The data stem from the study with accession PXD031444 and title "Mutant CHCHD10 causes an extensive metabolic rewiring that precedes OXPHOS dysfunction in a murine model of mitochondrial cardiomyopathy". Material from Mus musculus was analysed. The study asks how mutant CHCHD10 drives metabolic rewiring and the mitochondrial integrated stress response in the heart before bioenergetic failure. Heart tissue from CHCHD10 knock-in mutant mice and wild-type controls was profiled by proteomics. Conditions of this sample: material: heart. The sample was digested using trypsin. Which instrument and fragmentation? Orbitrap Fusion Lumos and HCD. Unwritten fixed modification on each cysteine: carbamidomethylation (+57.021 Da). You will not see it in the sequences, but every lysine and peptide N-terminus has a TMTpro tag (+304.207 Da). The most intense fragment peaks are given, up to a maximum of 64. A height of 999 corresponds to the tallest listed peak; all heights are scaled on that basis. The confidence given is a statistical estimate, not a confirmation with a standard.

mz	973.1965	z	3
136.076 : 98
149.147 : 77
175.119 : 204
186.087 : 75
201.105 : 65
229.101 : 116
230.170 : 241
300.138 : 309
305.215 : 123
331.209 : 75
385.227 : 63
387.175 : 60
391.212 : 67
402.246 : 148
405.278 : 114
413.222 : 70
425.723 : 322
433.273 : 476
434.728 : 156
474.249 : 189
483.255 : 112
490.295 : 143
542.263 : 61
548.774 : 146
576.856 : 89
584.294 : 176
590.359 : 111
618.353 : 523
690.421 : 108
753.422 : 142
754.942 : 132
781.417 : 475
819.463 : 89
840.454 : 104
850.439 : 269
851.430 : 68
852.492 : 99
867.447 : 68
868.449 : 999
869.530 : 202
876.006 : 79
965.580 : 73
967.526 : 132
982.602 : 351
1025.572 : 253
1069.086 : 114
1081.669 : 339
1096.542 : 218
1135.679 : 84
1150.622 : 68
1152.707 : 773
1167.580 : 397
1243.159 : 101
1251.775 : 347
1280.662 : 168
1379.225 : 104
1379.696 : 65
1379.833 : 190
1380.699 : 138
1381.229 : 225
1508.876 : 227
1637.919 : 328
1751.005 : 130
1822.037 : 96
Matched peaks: no ion series assigned
First choice: unknown
Measured neutral mass: 2916.568 Da